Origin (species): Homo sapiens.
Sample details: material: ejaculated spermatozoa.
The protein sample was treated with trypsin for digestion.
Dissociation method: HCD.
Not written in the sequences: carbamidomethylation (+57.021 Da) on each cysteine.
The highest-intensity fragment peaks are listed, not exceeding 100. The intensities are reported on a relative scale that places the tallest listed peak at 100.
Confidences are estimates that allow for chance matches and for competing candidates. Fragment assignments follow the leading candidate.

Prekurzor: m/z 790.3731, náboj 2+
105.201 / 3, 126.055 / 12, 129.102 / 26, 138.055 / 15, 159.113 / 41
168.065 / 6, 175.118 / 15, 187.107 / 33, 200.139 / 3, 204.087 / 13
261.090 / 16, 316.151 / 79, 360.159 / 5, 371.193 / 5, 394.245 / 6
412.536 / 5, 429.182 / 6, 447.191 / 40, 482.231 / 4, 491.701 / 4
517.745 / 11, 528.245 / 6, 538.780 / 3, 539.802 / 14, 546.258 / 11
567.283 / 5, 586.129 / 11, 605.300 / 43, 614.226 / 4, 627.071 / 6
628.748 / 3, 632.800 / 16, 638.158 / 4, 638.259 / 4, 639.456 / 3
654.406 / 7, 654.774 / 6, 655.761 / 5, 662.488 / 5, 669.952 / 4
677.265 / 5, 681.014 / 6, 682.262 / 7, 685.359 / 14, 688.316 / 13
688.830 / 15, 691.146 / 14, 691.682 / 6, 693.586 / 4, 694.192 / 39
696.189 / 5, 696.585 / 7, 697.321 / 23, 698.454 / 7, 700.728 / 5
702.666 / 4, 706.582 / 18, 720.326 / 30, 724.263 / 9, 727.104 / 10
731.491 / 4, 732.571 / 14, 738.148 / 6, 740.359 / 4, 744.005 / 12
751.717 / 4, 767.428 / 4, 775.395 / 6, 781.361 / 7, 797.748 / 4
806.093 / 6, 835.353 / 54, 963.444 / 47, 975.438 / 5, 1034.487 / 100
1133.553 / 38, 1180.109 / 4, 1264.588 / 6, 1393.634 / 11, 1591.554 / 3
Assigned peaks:
159.113 a2
175.118 y1
187.107 b2
200.139 AK internal
261.090 EM internal
316.151 b3
360.159 VEM internal
429.182 b4-H2O
447.191 b4
482.231 y9^2
517.745 y10^2
528.245 b5-H2O
546.258 b5
567.283 y11^2
605.300 y6
632.800 y12^2
688.316 y13-H2O^2
697.321 y13^2
720.326 y7
781.361 p-H2O^2
835.353 y8
963.444 y9
975.438 b9
1034.487 y10
1133.553 y11
1264.588 y12
1393.634 y13
Top hit: SVEMVAKDDGSGQTR (confident)
PTMs: none
Monoisotopic mass: 1578.7308 Da
Share of listed intensity explained: 61%
Cleavages seen: 9 of 14
Order not fixed by the main ion series: S1-V2, G10-T14